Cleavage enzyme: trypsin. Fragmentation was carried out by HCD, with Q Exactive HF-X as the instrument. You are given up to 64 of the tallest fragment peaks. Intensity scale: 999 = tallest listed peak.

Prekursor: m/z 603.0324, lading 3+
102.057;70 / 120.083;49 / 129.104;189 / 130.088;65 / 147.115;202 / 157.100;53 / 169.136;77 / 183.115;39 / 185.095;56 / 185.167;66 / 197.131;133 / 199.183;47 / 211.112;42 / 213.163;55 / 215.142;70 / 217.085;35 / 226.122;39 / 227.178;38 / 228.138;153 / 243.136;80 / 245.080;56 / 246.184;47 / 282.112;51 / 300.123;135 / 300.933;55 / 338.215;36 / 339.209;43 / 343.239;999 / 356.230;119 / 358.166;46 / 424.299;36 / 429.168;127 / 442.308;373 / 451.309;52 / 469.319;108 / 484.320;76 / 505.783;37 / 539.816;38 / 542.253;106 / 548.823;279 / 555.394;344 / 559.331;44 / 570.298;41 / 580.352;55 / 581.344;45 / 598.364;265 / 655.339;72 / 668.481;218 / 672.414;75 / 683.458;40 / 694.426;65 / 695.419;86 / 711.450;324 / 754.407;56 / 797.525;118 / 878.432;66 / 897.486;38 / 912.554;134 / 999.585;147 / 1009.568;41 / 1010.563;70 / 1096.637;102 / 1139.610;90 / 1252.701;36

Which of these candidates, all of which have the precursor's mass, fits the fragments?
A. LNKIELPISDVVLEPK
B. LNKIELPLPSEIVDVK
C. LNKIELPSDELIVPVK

The answer is LNKIELPSDELIVPVK, option C.

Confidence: 99%
Fragment ions:
- 343.24: y(3)+
- 442.31: y(4)+
- 555.39: y(5)+
- 711.45: b(6)+
- 548.82: y(10)++
- 598.36: b(5)+
- 668.48: y(6)+
- 147.12: y(1)+
- 129.10: y(1)-H2O+
- 228.14: b(2)+
- 999.59: y(9)+
- 300.12: int(PSD)
- 912.55: y(8)+
- 197.13: int(VP)
- 429.17: int(PSDE)
- 356.23: b(3)+
- 797.53: y(7)+
- 469.32: b(4)+
- 542.25: int(PSDEL)
- 1096.64: y(10)+
- 1139.61: b(10)+
- 243.14: int(IE)
- 169.14: int(VP-CO)
- 484.32: int(KIEL)
- 655.34: int(PSDELI)
- 215.14: int(IE-CO)
- 102.06: Imm-E
- 1010.56: b(9)+
- 185.17: int(IV-CO)
- 130.09: y(1)-NH3+
- 694.43: b(6)-NH3+
- 185.10: int(PS)
- 245.08: int(DE)
- 580.35: b(5)-H2O+
- 213.16: int(IV)
- 157.10: int(PS-CO)
- 451.31: b(4)-H2O+
- 282.11: int(PSD-H2O)
- 199.18: int(LI-CO)
- 246.18: y(2)+
- 358.17: int(DEL)
- 339.21: b(3)-NH3+
- 211.11: b(2)-NH3+
- 683.46: a(6)+
- 227.18: int(LI)
- 539.82: y(10)-H2O++
- 505.78: b(9)++
- 424.30: y(4)-H2O+
- 1252.70: b(11)+
- 217.09: int(DE-CO)